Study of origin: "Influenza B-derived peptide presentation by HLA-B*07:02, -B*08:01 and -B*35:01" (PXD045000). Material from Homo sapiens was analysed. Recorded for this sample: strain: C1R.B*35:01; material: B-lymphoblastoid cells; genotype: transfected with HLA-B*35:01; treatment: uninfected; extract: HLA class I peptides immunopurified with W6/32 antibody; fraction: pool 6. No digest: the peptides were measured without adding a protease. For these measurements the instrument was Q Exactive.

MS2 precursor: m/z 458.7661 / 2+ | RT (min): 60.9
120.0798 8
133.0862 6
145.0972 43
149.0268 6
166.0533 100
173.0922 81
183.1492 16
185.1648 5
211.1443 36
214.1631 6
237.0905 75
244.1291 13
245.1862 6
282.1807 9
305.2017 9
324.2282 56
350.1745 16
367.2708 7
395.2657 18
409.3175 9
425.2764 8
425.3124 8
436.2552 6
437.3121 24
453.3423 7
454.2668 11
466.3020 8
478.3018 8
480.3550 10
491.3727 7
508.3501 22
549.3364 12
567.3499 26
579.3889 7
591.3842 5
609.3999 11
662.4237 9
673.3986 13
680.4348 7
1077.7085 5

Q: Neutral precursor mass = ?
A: Multiplying (m/z − 1.00728) by 2 gives a neutral mass of 915.518 Da.

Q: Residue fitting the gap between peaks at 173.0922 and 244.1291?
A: The peaks are 71.0369 apart, matching alanine (A) with residue mass 71.0371.

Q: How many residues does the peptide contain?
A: A total of 9 residues.

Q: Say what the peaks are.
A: {"166.0533": "y1 +M[+15.9949]", "237.0905": "y2 +A", "350.1745": "y3 +L", "673.3986": "y6 +PLL", "173.0922": "b2 +TA", "244.1291": "b3 +A", "454.2668": "b5 +PL", "567.3499": "b6 +L", "680.4348": "b7 +L", "609.3999": "y6-CH4SO", "436.2552": "b5-H2O", "549.3364": "b6-H2O", "662.4237": "b7-H2O", "145.0972": "a2", "183.1492": "PL-CO internal", "211.1443": "PL internal", "282.1807": "APL internal", "324.2282": "PLL internal", "395.2657": "APLL internal", "437.3121": "PLLL internal", "508.3501": "PLLLA internal"}

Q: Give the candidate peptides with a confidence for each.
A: {"TAAPLLLAM[+15.9949]": 0.99}